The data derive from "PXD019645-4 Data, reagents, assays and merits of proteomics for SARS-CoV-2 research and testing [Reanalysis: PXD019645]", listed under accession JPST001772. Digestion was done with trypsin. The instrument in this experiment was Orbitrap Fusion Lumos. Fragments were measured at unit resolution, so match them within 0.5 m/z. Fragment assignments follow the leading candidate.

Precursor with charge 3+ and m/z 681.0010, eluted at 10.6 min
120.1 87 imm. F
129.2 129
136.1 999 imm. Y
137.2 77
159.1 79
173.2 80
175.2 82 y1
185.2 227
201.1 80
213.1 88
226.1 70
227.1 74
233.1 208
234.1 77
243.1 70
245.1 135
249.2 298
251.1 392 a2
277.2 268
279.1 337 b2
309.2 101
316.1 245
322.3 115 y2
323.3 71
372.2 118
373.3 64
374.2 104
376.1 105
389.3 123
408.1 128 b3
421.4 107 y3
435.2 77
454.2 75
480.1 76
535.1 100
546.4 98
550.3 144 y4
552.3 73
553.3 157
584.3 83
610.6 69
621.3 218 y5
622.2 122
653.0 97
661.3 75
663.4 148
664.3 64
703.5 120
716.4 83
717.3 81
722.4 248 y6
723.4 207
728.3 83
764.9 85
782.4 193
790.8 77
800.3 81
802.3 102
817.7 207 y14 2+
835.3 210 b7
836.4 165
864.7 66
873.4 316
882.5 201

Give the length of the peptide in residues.
17 residues long.

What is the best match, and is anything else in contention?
{"YDEALENNKELTAEVFR": "99%"}

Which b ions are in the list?
b2, b3 and b7.

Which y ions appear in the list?
y1, y2, y3, y4, y5, y6 and y14.

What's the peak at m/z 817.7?
m/z 817.7 is identified as y14 2+, representing the last 14 residues (ALENNKELTAEVFR), charge 2+.